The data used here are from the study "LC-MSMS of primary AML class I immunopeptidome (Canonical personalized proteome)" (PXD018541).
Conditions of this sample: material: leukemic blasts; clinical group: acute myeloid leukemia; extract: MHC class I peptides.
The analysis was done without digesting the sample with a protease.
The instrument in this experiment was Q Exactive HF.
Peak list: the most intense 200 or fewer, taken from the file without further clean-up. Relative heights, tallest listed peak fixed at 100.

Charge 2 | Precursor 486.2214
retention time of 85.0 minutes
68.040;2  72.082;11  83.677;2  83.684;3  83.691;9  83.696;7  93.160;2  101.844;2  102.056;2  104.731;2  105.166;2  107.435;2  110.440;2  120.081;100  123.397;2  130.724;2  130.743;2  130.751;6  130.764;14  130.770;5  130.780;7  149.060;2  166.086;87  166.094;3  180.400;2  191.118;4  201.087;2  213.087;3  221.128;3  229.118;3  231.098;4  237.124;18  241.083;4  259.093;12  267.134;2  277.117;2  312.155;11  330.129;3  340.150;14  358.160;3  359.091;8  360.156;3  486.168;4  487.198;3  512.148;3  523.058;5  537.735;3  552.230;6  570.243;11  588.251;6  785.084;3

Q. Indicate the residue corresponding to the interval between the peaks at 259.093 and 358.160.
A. The gap is 99.067, which matches valine (V), residue mass 99.068.

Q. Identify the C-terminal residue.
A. Phenylalanine (F).

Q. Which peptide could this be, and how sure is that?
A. EEVETFAF (confidence 99%)

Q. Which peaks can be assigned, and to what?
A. 120.081: imm F | 166.086: y1 | 237.124: y2 | 340.150: b3-H2O | 259.093: b2 | 570.243: b5-H2O | 72.082: imm V | 588.251: b5 | 241.083: b2-H2O | 231.098: a2 | 358.160: b3 | 229.118: EV internal | 102.056: a1

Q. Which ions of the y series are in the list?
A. y1 and y2.

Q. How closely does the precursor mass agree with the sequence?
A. The theoretical m/z is 486.2215, which gives an error of -0.1 ppm.